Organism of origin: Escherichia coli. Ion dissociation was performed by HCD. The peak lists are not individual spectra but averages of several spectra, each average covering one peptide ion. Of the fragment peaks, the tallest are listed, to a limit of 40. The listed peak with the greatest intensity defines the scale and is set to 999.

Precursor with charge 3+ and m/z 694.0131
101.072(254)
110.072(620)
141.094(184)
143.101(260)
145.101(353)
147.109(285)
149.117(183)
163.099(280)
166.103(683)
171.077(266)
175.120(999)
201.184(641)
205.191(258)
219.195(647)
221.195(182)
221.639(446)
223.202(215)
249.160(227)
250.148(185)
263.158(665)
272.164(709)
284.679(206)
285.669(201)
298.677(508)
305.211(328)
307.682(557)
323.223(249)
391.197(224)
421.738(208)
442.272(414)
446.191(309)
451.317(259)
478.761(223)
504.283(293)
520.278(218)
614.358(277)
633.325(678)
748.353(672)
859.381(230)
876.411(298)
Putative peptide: (+304.21)-HTAIDGGTFQN(+0.98)EITDR
Match confidence: confident, 99%
Calculated mass: 2079.0176 Da
Share of listed intensity explained: 59%
Source protein: Alkyl hydroperoxide reductase subunit F (ahpF, P35340)
Organism: Escherichia coli
What each peak is: 175.120 is y1, 272.164 is b2++, 633.325 is y5, 748.353 is y6, 263.158 is b2-H2O++, 110.072 is imm H, 307.682 is b3++, 298.677 is b3-H2O++, 221.639 is b1++, 442.272 is b1, 305.211 is cleaved tag, 876.411 is y7, 504.283 is y4, 614.358 is b3, 101.072 is imm Q, 859.381 is y7-NH3, 391.197 is y3, 478.761 is b7++, 520.278 is b8-H2O++, 421.738 is b5++